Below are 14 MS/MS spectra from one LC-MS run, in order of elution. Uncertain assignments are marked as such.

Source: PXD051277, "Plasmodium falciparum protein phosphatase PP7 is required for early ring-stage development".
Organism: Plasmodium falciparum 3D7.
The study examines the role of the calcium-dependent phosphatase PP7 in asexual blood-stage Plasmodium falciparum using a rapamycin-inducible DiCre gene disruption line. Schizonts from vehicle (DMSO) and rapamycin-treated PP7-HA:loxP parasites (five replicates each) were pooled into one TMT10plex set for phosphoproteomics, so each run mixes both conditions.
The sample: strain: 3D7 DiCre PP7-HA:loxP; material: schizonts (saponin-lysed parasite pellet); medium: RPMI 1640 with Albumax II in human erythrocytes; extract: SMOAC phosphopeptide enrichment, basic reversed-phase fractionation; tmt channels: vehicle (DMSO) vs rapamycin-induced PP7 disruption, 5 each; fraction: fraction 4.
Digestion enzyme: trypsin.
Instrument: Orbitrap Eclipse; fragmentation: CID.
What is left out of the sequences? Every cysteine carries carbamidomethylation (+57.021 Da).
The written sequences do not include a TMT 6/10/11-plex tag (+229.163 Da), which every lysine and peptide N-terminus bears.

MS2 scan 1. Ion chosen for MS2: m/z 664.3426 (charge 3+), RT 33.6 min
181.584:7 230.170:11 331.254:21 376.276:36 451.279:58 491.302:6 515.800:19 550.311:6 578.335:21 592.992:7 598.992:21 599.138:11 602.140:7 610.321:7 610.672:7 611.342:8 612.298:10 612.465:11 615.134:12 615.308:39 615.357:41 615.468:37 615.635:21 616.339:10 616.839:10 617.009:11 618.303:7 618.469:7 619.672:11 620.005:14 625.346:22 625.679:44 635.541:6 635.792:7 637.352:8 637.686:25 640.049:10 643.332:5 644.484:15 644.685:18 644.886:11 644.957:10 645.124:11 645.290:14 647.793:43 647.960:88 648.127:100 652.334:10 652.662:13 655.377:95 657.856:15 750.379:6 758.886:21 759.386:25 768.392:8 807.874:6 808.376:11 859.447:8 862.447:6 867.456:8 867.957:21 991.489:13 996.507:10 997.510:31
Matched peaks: y1 +K (376.276), y2 +D (491.302), y3 +S (578.335), b4 2+ (451.279), b5 2+ +E (515.800), b7 2+ +SN (616.339), b10 2+ +T(ph)SD (807.874), y6-H3PO4 (862.447), y7-H3PO4 (991.489), b6-H2O 2+ (550.311), b8-H3PO4 2+ (657.856), b10-H3PO4 2+ (758.886), whole tag (230.170), b7 2+ M+1 (616.839), b10-H3PO4 2+ M+1 (759.386), b10 2+ M+1 (808.376)
Top hit: KAQDESNT(ph)SDK at M+1
Match confidence: 55%
Other possibilities: KAQDES(ph)NTSDK at M+1 (prob. 35%)

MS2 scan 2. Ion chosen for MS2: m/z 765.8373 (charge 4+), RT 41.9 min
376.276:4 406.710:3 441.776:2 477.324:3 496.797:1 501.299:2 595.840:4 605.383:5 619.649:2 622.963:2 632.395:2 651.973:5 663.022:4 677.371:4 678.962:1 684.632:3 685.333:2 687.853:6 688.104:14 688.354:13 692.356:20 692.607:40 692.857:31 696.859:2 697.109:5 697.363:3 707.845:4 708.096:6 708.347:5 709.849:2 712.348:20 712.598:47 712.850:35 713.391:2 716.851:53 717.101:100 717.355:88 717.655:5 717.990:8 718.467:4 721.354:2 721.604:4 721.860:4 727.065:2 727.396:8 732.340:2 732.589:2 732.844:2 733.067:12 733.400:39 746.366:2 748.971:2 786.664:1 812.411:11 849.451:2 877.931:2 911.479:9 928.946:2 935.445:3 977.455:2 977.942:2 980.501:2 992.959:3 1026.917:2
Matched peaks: y1 +K (376.276), y2 +T (477.324), y3 +Q (605.383), y4 +I (718.467), y8 2+ (595.840), y9 2+ +Y (677.371), b6 (812.411), b6 2+ (406.710), b7 +V (911.479), b8-H2O (980.501)
Top hit: HTATGDVSS(ph)S(ph)S(ph)HAYSRNDIQTK
Match confidence: 20%
Other possibilities: HTATGDVS(ph)SS(ph)S(ph)HAYSRNDIQTK (prob. 20%); HTATGDVS(ph)S(ph)SS(ph)HAYSRNDIQTK (prob. 15%); HTATGDVS(ph)S(ph)S(ph)SHAYSRNDIQTK (prob. 15%)

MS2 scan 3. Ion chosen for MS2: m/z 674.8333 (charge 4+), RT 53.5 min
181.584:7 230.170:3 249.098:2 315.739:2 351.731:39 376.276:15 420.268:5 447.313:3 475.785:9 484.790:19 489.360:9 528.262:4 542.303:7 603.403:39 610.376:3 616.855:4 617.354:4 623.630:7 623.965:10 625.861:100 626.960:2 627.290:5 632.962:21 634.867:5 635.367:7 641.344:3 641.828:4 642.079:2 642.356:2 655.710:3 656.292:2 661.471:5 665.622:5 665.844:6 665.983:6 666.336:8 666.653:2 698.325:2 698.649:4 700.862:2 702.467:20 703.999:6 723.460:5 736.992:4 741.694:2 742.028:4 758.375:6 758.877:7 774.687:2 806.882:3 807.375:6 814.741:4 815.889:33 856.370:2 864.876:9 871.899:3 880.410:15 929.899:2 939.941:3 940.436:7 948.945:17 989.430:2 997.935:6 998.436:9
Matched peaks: y1 +K (376.276), y2 +L (489.360), y3 +N (603.403), y5 2+ +HV (420.268), y6 2+ +E (484.790), y7 2+ +D (542.303), b2 2+ +KN(deam) (351.731), b11 2+ (864.876), b13 2+ +EH (997.935), b13 3+ (665.622), b14 3+ +V (698.649), y6-H2O 2+ (475.785), b9-H3PO4 2+ (700.862), b10-H3PO4 2+ (758.375), b11-H3PO4 2+ (815.889), b11-NH3 2+ (856.370), b12-H3PO4 2+ (880.410), b13-H3PO4 2+ (948.945), whole tag (230.170), b10-H3PO4 2+ M+1 (758.877), b13 2+ M+1 (998.436)
Top hit: KN(deam)GT(ph)QNNDSDDEHVNLK
Match confidence: 80%

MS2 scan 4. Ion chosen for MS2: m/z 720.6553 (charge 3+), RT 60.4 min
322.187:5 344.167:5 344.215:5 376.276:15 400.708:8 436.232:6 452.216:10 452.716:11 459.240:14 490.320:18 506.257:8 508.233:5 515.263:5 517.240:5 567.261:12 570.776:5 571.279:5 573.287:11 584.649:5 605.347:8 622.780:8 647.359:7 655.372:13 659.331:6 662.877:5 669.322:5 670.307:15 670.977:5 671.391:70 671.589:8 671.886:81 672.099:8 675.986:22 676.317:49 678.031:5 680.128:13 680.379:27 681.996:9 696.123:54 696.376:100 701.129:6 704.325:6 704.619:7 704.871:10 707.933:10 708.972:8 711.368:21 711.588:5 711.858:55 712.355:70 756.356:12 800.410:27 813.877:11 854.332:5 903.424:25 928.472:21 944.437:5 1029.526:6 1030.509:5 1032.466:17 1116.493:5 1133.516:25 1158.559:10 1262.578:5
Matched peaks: y2 +FR (322.187), y3 +N (436.232), y5 2+ +NH (344.167), y6 +S(ph) (854.332), b1 +N (344.215), b2 +D (459.240), b3 +N (573.287), b5 +NL (800.410), b6 +Q (928.472), b7 +T (1029.526), b8 +E (1158.559), y6-H3PO4 (756.356), y7-H3PO4 (903.424), y7-H3PO4 2+ (452.216), y8-H3PO4 (1032.466), y9-H3PO4 (1133.516), y9-H3PO4 2+ (567.261), b4-H2O (669.322), b4-NH3 (670.307), y7-H3PO4 2+ M+1 (452.716)
Top hit: NDNNLQTEFS(ph)NHNFR at M+1
Match confidence: 99%
Explained intensity: 24%

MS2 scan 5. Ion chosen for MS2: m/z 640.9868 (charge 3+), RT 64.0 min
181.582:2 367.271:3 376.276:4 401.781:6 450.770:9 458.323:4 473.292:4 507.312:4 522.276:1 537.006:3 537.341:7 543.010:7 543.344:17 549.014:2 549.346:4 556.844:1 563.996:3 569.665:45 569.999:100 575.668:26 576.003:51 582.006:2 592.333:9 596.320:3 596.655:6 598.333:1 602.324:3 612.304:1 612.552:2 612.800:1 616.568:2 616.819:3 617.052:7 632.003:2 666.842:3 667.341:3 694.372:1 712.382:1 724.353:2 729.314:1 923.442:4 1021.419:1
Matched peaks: y1 +K (376.276), y2 2+ +K (367.271), y3 2+ +S(ph) (450.770), y4 2+ +I (507.312), b3 +GSV (473.292), b7 (1021.419), y3-H3PO4 2+ (401.781), y4-H3PO4 2+ (458.323), b7-H3PO4 (923.442), b9-H3PO4 2+ (724.353)
Top hit: GSVS(ph)S(ph)TIS(ph)KK
Match confidence: 40%
Other possibilities: GSVS(ph)ST(ph)IS(ph)KK (prob. 25%); GSVSS(ph)T(ph)IS(ph)KK (prob. 15%)

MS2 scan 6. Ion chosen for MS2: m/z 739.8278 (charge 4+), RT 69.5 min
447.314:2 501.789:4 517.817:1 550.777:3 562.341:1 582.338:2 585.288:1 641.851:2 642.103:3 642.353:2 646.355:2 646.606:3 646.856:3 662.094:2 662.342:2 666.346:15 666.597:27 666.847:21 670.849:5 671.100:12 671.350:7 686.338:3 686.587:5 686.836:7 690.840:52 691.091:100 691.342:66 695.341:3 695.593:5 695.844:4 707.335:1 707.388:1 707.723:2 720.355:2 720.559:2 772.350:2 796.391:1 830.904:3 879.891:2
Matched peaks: y2 +AK (447.314), y3 +D (562.341), y5 2+ +KD (517.817), y6 2+ +E (582.338), y9 2+ +FNS(ph) (796.391), y10 2+ +S(ph) (879.891), y10-H3PO4 2+ (830.904), b7-H3PO4 2+ (550.777)
Top hit: EHVS(ph)RS(ph)IS(ph)FNS(ph)EKDDAK
Match confidence: 70%

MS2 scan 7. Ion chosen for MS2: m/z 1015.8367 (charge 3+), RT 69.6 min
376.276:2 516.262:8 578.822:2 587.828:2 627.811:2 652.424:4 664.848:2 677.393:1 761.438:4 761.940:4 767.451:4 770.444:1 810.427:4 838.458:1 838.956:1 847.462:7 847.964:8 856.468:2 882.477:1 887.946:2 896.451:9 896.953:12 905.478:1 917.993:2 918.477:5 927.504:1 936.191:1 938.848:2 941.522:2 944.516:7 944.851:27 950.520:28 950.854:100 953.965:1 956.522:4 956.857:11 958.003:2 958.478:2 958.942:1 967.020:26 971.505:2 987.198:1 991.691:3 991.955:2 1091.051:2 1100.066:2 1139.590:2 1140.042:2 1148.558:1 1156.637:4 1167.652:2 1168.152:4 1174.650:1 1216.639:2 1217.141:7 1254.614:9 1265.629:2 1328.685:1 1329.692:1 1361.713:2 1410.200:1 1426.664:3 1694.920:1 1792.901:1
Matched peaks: y1 +K (376.276), y3 +IY (652.424), y4 +D (767.451), y5 +D (882.477), y7 2+ +KN (677.393), y9 2+ +S(ph)V (810.427), y11 2+ +GD (896.451), y12 2+ +N(deam) (953.965), y15 2+ +S(ph)VK (1265.629), b3 +NGD (516.262), b6 +S(ph)VK (1139.590), b7 +N(deam) (1254.614), b7 2+ (627.811), b9 +GD (1426.664), b14 2+ (1140.042), y9-H3PO4 2+ (761.438), y11-H3PO4 2+ (847.462), y11-NH3 2+ (887.946), y15-H3PO4 2+ (1216.639), b7-H3PO4 (1156.637), b7-H3PO4 2+ (578.822), b9-H3PO4 (1328.685), b9-H3PO4 2+ (664.848), b14-H3PO4 2+ (1091.051), b15-H3PO4 2+ (1148.558), y9-H3PO4 2+ M+1 (761.940), y11-H3PO4 2+ M+1 (847.964), y11 2+ M+1 (896.953), b9-H3PO4 M+1 (1329.692)
Top hit: NGDS(ph)VKN(deam)GDS(ph)VKNDDIYK
Match confidence: 85%
Mass error: -1.1 ppm | Explained intensity: 29%

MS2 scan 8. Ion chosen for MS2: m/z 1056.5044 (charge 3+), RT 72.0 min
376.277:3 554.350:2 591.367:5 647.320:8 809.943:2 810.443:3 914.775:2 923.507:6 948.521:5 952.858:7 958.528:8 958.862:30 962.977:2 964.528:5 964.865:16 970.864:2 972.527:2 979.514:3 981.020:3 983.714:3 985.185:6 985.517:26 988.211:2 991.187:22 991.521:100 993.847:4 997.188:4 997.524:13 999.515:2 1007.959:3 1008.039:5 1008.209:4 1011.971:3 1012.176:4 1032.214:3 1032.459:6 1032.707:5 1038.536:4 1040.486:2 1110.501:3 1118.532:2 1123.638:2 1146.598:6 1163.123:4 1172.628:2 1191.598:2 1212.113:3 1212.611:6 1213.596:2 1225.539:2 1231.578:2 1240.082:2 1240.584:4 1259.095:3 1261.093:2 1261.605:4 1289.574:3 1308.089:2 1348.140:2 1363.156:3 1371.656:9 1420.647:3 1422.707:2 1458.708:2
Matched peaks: y1 +K (376.277), y3 +NT (591.367), y6 +IED (948.521), y14 2+ (1261.093), b4 (647.320), b12 2+ (1110.501), y10-H3PO4 2+ (809.943), y14-H3PO4 2+ (1212.113), b15-H3PO4 2+ (1240.082), y10-H3PO4 2+ M+1 (810.443), y14-H3PO4 2+ M+1 (1212.611), b15-H3PO4 2+ M+1 (1240.584), y14 2+ M+1 (1261.605)
Top hit: NTSDS(ph)LS(ph)KS(ph)KEDIEDNTK
Match confidence: 80%

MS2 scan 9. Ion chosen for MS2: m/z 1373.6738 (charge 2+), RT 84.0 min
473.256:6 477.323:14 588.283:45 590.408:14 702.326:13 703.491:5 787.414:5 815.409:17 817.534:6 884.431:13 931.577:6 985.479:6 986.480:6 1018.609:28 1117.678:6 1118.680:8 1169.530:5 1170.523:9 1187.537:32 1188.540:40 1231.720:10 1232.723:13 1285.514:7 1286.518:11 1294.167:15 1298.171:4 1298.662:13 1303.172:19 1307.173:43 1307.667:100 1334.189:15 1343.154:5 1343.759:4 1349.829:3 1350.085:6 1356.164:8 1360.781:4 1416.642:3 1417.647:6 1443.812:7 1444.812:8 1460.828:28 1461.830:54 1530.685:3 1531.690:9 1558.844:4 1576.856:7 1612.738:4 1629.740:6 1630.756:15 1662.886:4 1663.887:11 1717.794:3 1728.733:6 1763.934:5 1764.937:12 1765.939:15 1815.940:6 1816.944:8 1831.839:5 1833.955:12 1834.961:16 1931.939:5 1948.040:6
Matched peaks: y2 +TK (477.323), y3 +I (590.408), y4 +I (703.491), y5 +N (817.534), y6 +N (931.577), y7 +S (1018.609), y8 +V (1117.678), y9 +N (1231.720), y11 +TQ (1460.828), y13 +SD (1662.886), y14 +T (1763.934), b2 +NE (473.256), b3 +D (588.283), b4 +N (702.326), b5 +I (815.409), b9 (1285.514), y11-NH3 (1443.812), b6-H3PO4 (884.431), b7-H3PO4 (985.479), b9-H3PO4 (1187.537), b11-H3PO4 (1416.642), b12-H3PO4 (1530.685), a5 (787.414), b7-H3PO4 M+1 (986.480), y8 M+1 (1118.680), b9-H3PO4 M+1 (1188.540), y9 M+1 (1232.723), b9 M+1 (1286.518), b11-H3PO4 M+1 (1417.647), y11-NH3 M+1 (1444.812), y11 M+1 (1461.830), b12-H3PO4 M+1 (1531.690), y13 M+1 (1663.887), y14 M+1 (1764.937), y14 M+2 (1765.939)
Top hit: NEDNIS(ph)TSDTQNVSNNIITK at M+1
Match confidence: 95%
Explained intensity: 57%

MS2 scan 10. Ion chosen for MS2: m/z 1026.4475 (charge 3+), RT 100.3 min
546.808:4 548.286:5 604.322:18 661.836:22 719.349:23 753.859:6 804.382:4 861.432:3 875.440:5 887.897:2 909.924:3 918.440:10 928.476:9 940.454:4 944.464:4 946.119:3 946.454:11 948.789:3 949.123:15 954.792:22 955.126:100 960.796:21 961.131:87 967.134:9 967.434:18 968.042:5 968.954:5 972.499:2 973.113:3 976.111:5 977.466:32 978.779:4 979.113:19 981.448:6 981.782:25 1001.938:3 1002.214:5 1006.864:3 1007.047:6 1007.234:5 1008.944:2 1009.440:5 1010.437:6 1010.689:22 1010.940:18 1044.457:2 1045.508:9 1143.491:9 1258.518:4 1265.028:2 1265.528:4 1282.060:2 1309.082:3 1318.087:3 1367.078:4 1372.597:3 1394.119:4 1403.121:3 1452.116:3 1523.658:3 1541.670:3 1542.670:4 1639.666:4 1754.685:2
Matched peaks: y4 (548.286), y7 +NNV (875.440), y9 +TS(ph) (1143.491), y10 +D (1258.518), y14 (1754.685), b5 2+ (546.808), b6 2+ +D (604.322), b7 2+ +D (661.836), b8 2+ +D (719.349), b11 2+ +S(ph)TL (909.924), b12 2+ +D (967.434), b17 2+ (1265.028), y8-H3PO4 (944.464), y9-H3PO4 (1045.508), y13-H3PO4 (1541.670), b9-H3PO4 2+ (753.859), b10-H3PO4 2+ (804.382), b12-H3PO4 2+ (918.440), b13-H3PO4 2+ (968.954), b13-H2O 2+ (1008.944), b13-NH3 2+ (1009.440), b17 2+ M+1 (1265.528), y13-H3PO4 M+1 (1542.670)
Top hit: DNFKEDDDS(ph)TLDTS(ph)NNVMLER at M+1
Match confidence: 80%
Other possibilities: DNFKEDDDS(ph)TLDT(ph)SNNVMLER at M+1 (prob. 15%); DNFKEDDDST(ph)LDTS(ph)NNVMLER at M+1 (prob. 5%)

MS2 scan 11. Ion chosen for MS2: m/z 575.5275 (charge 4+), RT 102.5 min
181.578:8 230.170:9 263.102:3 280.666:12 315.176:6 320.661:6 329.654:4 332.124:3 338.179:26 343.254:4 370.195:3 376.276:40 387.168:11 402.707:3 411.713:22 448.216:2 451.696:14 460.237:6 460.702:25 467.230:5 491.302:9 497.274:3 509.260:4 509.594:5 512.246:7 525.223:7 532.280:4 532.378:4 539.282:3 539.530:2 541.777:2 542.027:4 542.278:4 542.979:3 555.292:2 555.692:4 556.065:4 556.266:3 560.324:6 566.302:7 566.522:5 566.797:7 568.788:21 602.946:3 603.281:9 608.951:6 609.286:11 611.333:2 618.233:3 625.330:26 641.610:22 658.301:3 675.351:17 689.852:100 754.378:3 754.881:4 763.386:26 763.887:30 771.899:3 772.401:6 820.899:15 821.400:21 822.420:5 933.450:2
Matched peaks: y1 +K (376.276), y2 +D (491.302), y3 +S(ph) (658.301), y3 2+ (329.654), y4 2+ +D (387.168), y5 2+ +F (460.702), y6 2+ +E (525.223), b5 2+ (448.216), b6 2+ +Q (512.246), b7 2+ +I (568.788), b8 2+ +I (625.330), b9 2+ +E (689.852), b9 3+ (460.237), b10 2+ +F (763.386), b10 3+ (509.260), b11 2+ +D (820.899), b13 3+ +S(ph)D (641.610), y3-H3PO4 (560.324), y3-H3PO4 2+ (280.666), y4-H3PO4 (675.351), y4-H3PO4 2+ (338.179), y5-H3PO4 (822.420), y5-H3PO4 2+ (411.713), y5-H2O 2+ (451.696), b10-H2O 2+ (754.378), internal-FD (263.102), whole tag (230.170), b10 3+ M+1 (509.594), b10-H2O 2+ M+1 (754.881), b10 2+ M+1 (763.887), b11 2+ M+1 (821.400)
Top hit: EHFHDQIIEFDS(ph)DK at M+1
Match confidence: 99%
Explained intensity: 78%

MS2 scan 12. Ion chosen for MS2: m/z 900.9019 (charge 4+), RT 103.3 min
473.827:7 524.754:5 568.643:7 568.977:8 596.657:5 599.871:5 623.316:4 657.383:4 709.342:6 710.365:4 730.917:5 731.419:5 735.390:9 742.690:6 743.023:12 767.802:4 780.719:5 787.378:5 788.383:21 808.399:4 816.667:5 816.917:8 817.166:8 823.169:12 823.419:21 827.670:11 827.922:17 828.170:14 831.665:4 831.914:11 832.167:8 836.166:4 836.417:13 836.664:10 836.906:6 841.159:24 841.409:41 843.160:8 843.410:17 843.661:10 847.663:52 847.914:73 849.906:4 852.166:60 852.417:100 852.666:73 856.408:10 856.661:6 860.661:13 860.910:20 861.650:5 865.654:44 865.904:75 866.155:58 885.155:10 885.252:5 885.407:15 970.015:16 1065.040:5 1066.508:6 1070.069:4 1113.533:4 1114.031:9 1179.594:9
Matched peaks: y4 2+ (473.827), y6 2+ +HD (599.871), y7 2+ +D (657.383), y8 2+ +F (730.917), y10 3+ +NE (568.643), b4 (735.390), y14-H3PO4 2+ (1113.533), b7-H3PO4 (1066.508), b8-H3PO4 (1179.594), y10 3+ M+1 (568.977), y8 2+ M+1 (731.419), y14-H3PO4 2+ M+1 (1114.031)
Top hit: LNYDM(ox)T(ph)TIT(ph)EET(ph)NEFDHDVNKK
Match confidence: 50%
Other possibilities: LNYDM(ox)TT(ph)IT(ph)EET(ph)NEFDHDVNKK (prob. 35%)

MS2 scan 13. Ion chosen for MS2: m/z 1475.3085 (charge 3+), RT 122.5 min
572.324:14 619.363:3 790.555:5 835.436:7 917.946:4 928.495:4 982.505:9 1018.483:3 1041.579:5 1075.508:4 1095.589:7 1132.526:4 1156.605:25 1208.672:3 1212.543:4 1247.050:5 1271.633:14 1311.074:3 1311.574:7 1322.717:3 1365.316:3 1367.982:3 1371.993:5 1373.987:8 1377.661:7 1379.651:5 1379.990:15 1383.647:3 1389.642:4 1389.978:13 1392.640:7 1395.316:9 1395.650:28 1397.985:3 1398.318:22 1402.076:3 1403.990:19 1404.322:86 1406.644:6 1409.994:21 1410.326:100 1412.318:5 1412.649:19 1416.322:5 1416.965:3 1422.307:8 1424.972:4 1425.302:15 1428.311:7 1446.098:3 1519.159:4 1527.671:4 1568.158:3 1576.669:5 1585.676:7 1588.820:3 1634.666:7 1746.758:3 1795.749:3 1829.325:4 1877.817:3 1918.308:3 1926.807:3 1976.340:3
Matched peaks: y3 +NEK (619.363), y5 +SE (835.436), y6 +F (982.505), y7 +L (1095.589), y8 +L (1208.672), y9 +N (1322.717), y24 2+ (1634.666), y29 2+ (1926.807), b3 +NID (572.324), b6 +NEL (928.495), b7 +I (1041.579), b8 +D (1156.605), b9 +D (1271.633), b13 2+ (917.946), b15 2+ +SN (1018.483), b17 2+ +NN (1132.526), b18 2+ +C (1212.543), y24-H3PO4 2+ (1585.676), y29-H3PO4 2+ (1877.817), b19-H3PO4 2+ (1247.050), b20-H3PO4 2+ (1311.574), b21-H2O 2+ (1402.076)
Top hit: NIDNELIDDRYN(deam)ESNNNCS(ph)ETS(ph)NNLLFSENEK
Match confidence: 55%
Other possibilities: NIDNELIDDRYNESN(deam)NNCS(ph)ETS(ph)NNLLFSENEK (prob. 20%); NIDNELIDDRYNESNN(deam)NCS(ph)ETS(ph)NNLLFSENEK (prob. 5%)

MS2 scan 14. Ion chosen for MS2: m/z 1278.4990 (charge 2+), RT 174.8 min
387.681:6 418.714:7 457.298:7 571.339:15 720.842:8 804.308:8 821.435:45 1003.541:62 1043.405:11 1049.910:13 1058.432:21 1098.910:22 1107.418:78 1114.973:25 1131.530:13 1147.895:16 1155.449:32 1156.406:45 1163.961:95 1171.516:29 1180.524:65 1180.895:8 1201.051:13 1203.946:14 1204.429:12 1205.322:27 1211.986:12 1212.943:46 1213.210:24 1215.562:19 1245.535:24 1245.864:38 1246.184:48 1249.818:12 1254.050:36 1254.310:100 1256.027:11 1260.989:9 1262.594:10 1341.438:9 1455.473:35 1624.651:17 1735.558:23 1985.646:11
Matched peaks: y10 (1341.438), y11 +N (1455.473), y13 +S(ph)I (1735.558), y15 +SY (1985.646), b2 +NI (457.298), b3 +N (571.339), b5 +SY (821.435), b8 +S(ph)IN (1215.562), b11 +S(ph)NQ (1624.651), b7-H3PO4 (1003.541)
Top hit: NINSYS(ph)INS(ph)NQS(ph)M(ox)DEELL
Match confidence: 75%